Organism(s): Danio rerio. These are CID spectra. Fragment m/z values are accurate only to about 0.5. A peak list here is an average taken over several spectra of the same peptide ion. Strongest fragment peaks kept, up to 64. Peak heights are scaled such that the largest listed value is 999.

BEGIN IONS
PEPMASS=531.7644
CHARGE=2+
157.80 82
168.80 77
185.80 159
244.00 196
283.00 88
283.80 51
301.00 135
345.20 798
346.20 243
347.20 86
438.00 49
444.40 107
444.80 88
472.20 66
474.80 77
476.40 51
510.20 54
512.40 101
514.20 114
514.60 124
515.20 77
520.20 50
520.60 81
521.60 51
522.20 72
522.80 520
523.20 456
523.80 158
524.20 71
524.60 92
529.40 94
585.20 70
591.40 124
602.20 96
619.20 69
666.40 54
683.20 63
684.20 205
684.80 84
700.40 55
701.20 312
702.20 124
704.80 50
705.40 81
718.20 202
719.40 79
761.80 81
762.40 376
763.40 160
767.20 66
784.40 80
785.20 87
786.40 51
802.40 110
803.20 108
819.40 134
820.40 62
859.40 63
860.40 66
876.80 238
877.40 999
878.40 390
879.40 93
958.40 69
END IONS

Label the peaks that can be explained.
y2 244.00
b3-H2O 283.00
b3 301.00
y3 345.20
y4 444.40
b5 472.20
y9 2+ 474.80
prec-H2O 2+ 522.80
y5 591.40
b6-NH3 602.20
b6 619.20
b7-H2O 700.40
b7-NH3 701.20
b7-NH3 M+1 702.20
y6 705.40
b7 718.20
y7 762.40
y7 M+1 763.40
b8-NH3 802.40
b8 819.40
b8 M+1 820.40
y8-H2O 859.40
y8-NH3 860.40
y8 877.40
y8 M+1 878.40

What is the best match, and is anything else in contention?
- NADGNFVTPK	firm, 99%

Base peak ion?
The ion y8 accounts for m/z 877.40: the last 8 residues (DGNFVTPK), charge 1+.